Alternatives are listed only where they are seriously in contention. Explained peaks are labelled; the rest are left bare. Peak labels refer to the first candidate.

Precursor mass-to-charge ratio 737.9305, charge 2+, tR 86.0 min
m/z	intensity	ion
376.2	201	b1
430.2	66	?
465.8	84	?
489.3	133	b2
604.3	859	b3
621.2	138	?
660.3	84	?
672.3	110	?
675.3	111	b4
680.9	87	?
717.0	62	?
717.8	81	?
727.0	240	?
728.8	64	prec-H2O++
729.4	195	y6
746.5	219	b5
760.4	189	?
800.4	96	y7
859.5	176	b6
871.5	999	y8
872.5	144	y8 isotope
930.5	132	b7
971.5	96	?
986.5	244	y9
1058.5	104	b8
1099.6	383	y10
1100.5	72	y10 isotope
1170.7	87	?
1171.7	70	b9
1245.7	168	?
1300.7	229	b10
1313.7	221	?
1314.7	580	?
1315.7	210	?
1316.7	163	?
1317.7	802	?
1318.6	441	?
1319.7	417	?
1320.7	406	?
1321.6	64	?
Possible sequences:
1. (tmtpro)-ALDAALAQIER	99%
Modified residues: a TMTpro tag on the N-terminus
Chemical formula: C58[13C]7H112N16[15N]2O20
Monoisotopic mass: 1473.8476 Da
Precursor mass error: -0.8 ppm
Source protein: Protein RecA (recA, A0ABY3WGF8)
Residues whose order the peaks leave open: none

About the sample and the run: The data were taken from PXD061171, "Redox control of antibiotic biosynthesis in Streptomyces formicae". Taxonomy: Streptomyces formicae. Sample conditions: material: whole-cell biomass; medium: SFM agar; time: 5 days growth. Enzyme used for proteolysis: trypsin. MS2 spectra: CID, acquired on Orbitrap Eclipse. The fragment scans are low resolution (about ±0.5 m/z).